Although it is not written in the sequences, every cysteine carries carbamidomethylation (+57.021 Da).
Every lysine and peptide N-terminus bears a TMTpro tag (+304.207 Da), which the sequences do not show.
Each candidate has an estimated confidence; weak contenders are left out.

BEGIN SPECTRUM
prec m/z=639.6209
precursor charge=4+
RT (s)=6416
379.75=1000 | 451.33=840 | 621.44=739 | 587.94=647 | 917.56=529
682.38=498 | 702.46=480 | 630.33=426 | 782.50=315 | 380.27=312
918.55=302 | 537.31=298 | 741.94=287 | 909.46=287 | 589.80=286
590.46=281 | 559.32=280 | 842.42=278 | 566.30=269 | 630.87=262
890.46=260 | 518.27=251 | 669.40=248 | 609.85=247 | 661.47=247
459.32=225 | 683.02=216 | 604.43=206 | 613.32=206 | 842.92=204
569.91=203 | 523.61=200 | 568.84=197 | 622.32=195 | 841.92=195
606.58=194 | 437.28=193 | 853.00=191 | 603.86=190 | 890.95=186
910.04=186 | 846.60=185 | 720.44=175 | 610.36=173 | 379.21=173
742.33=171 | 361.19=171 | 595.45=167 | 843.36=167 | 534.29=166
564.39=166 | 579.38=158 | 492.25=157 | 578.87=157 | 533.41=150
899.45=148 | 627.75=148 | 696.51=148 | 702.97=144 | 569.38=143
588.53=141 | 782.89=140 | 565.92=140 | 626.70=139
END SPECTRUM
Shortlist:
* AMVVVLEATYTVTDPPLK, 99%
Modified residues: only the fixed ones
Calculated mass: 2554.4577 Da
Intensity explained: 33%
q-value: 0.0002
Explained peaks:
379.75  y4++
451.33  y1
564.39  y2
587.94  y8++
609.85  b9++
661.47  y3
669.40  y9++
682.38  b10-H2O++
741.94  b11++
782.50  b12-H2O++
899.45  b14++ or b6-H2O
917.56  b6
918.55  b6 M+1

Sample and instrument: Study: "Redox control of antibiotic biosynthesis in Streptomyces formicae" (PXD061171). The sample comes from Streptomyces formicae. Conditions of this sample: material: whole-cell biomass; medium: SFM agar; time: 5 days growth. Digest: trypsin. Mass spectrometer Orbitrap Eclipse, fragmentation CID. Fragment m/z values are accurate only to about 0.5.